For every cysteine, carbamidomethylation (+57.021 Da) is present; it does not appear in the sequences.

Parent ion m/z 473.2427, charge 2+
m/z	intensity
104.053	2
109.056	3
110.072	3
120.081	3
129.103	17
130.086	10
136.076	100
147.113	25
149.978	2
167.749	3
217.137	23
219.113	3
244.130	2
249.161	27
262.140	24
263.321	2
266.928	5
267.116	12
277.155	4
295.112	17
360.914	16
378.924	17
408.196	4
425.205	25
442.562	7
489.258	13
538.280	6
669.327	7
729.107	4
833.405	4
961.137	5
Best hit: IYMLYDK
Chance of being right: 99%
Chemical formula: C45H68N8O12S
Mass error: +3.3 ppm
Measured neutral mass: 944.471 Da
Residues the ladder does not order: I1-Y2
Ion assignments: 104.053 = imm M, 129.103 = y1-18, 130.086 = y1-17, 136.076 = imm Y, 147.113 = y1, 244.130 = y2-18, 249.161 = a2, 262.140 = y2, 267.116 = internal-YM-28, 277.155 = b2, 295.112 = internal-YM, 408.196 = b3, 425.205 = y3, 669.327 = y5

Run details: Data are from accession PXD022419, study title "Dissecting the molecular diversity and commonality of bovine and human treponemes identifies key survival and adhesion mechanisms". The sample: material: cell pellet. The sample was digested using trypsin. Instrument of acquisition: Q Exactive.